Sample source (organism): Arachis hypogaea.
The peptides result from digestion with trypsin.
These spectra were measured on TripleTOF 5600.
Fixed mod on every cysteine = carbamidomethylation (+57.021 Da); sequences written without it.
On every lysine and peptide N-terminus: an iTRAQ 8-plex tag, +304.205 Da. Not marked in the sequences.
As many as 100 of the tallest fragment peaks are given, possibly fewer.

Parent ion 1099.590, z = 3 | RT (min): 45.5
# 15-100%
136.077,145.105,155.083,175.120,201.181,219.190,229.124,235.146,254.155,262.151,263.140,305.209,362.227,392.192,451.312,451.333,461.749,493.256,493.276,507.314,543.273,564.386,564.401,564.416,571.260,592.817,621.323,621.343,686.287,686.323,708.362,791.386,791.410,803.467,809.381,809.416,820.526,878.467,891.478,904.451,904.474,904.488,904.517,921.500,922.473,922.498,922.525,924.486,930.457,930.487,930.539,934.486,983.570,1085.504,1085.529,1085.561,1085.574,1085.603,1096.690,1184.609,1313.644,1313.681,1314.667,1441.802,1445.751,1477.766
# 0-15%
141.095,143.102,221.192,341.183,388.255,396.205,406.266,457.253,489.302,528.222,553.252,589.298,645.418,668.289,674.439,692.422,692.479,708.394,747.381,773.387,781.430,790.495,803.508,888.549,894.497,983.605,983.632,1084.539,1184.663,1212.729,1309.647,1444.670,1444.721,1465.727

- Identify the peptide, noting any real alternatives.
  GMQSTIYVEMAPGVSTEDLYQQLK [confident, 99%]

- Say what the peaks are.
  Y immonium 136.077, internal PGVS 341.183, b1 362.227, y1 451.312, b2 493.276, y2 564.401, b3 621.343, b4 708.362, b5-H2O 791.410, y4-NH3 803.508, b5 809.416, y4 820.526, y13 2+ 891.478, a6 894.497, b6-H2O 904.488, b6 922.498, y5 983.570, b7 1085.561, b8 1184.609, b9 1313.681, y9 1441.802, b10 1444.721

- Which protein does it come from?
  Semialdehyde dehydrogenase NAD-binding domain-containing protein (Ahy_A10g049498, A0A445B796), residues 306 to 329 (other genes whose proteins hold it: 1).

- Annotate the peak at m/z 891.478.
  At m/z 891.478: y13 2+, corresponding to the last 13 residues (PGVSTEDLYQQLK), charge 2+.

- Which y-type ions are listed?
  y1, y2, y4, y5, y9 and y13.

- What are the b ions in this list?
  b1, b2, b3, b4, b5, b6, b7, b8, b9 and b10.